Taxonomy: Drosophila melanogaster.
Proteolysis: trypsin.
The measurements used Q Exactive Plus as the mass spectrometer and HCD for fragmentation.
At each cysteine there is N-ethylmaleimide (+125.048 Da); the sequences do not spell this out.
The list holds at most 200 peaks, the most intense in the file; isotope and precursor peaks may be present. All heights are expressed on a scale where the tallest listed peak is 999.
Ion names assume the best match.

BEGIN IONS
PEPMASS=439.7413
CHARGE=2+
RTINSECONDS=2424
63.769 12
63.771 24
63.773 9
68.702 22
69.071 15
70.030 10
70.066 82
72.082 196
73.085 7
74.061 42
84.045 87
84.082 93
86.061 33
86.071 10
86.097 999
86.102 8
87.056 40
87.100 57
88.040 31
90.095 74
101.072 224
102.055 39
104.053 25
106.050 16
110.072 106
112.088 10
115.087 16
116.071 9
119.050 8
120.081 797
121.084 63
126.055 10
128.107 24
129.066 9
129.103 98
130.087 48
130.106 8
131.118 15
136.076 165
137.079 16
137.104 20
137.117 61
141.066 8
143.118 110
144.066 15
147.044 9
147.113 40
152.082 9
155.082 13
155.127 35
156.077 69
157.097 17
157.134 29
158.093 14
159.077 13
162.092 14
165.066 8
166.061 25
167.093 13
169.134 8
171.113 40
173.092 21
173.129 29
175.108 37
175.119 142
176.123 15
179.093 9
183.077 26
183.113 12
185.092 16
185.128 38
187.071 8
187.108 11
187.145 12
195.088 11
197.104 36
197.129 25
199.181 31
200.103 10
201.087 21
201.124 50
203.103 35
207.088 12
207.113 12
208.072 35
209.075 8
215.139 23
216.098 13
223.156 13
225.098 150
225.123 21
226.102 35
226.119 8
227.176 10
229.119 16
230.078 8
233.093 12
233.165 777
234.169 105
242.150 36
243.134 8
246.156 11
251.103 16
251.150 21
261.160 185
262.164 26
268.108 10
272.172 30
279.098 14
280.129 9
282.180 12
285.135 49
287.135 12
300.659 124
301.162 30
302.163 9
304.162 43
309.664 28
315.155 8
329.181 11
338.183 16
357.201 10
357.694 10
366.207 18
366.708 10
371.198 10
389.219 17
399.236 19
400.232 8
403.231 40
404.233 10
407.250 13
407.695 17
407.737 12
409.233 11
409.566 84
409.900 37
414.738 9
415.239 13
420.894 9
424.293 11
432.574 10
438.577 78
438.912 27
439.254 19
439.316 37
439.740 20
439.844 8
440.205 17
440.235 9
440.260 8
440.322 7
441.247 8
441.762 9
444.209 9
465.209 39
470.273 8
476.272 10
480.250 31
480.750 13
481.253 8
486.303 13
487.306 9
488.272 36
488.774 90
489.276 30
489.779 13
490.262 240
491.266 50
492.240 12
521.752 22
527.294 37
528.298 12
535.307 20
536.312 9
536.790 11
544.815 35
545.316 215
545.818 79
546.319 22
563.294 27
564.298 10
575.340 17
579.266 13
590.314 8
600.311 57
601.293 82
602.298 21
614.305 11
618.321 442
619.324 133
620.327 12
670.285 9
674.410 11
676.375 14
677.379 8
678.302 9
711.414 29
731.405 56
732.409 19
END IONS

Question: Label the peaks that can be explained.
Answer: 175.12: y1 | 304.16: y2 | 403.23: y3 | 490.26: y4 | 618.32: y5 | 309.66: y5^2 | 731.41: y6 | 366.21: y6^2 | 261.16: b2 | 389.22: b3 | 158.09: y1-NH3 | 287.14: y2-NH3 | 600.31: y5-H2O | 601.29: y5-NH3 | 300.66: y5-H2O^2 | 357.20: y6-H2O^2 | 357.69: y6-NH3^2 | 233.17: a2 | 439.74: prec^2 | 187.11: int(SV) | 201.12: int(VE-CO) | 216.10: int(QS) | 229.12: int(VE) | 242.15: int(LQ) | 329.18: int(LQS) | 444.21: int(QSVE) | 72.08: imm(V) | 84.05: imm(E-H2O) | 86.10: imm(L/I) | 101.07: imm(Q) | 102.06: imm(E) | 112.09: imm(R-NH3) | 120.08: imm(F) | 73.09: imm(V) isotope | 87.10: imm(L/I) isotope | 121.08: imm(F) isotope | 176.12: y1 isotope | 234.17: a2 isotope | 262.16: b2 isotope | 301.16: y5-H2O^2 isotope | 366.71: y6^2 isotope | 404.23: y3 isotope | 491.27: y4 isotope | 602.30: y5-NH3 isotope | 619.32: y5 isotope | 620.33: y5 2nd isotope | 732.41: y6 isotope

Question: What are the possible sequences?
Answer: FLQSVER, probability 99%

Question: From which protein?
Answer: LD41948p (CG5100, Q9VPD7), residues 348 to 354 (other genes whose proteins hold it: 1).

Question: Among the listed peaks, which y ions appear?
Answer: y1, y2, y3, y4, y5 and y6.